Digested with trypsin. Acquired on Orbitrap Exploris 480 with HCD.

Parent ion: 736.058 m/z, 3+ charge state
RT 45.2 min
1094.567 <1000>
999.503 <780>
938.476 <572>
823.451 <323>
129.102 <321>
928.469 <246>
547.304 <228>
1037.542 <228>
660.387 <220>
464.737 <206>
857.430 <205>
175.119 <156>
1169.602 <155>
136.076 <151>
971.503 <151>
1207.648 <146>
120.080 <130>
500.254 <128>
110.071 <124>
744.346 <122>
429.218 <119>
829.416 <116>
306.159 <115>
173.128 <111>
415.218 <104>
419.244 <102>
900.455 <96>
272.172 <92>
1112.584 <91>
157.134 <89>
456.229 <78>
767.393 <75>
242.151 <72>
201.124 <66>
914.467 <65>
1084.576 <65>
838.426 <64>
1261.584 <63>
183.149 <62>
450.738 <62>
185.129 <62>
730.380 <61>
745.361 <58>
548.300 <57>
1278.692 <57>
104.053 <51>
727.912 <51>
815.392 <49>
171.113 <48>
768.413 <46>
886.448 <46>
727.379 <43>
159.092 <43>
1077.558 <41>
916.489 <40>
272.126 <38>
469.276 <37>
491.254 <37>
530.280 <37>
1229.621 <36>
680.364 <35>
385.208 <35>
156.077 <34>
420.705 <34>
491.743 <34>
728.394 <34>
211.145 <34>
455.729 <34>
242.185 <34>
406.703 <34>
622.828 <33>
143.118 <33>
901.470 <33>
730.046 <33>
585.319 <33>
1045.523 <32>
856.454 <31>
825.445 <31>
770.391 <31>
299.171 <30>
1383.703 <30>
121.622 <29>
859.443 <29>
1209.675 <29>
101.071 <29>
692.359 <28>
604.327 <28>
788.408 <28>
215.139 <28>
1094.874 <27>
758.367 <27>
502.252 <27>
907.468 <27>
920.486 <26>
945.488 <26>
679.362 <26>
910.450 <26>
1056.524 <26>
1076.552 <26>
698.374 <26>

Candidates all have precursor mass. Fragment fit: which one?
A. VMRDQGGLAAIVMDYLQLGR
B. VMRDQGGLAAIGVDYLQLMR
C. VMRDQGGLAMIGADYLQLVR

Choice B, VMRDQGGLAAIGVDYLQLMR. b and y ions matched: 14 for A, 23 for B and 10 for C.

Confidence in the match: firm
Ion assignments: 175.119 y1 | 306.159 y2 | 419.244 y3 | 547.304 y4 | 660.387 y5 | 823.451 y6 | 938.476 y7 | 1037.542 y8 | 1094.567 y9 | 1207.648 y10 | 604.327 y10++ | 1278.692 y11 | 744.346 b7 | 857.430 b8 | 429.218 b8++ | 928.469 b9 | 464.737 b9++ | 999.503 b10 | 500.254 b10++ | 1112.584 b11 | 1169.602 b12 | 1383.703 b14 | 692.359 b14++ | 530.280 y4-NH3 | 1076.552 y9-H2O | 901.470 y17-H2O++ | 1045.523 y19-NH3++ | 420.705 b8-NH3++ | 910.450 b9-H2O | 455.729 b9-H2O++ | 456.229 b9-NH3++ | 491.254 b10-H2O++ | 491.743 b10-NH3++ | 971.503 a10 | 730.046 prec-H2O+++ | 730.380 prec-NH3+++ | 143.118 internal GL-CO | 157.134 internal LA-CO | 171.113 internal GL | 185.129 internal LA | 242.151 internal LQ | 272.126 internal GVD | 299.171 internal GGLA | 385.208 internal IGVD | 101.071 immonium Q | 104.053 immonium M | 136.076 immonium Y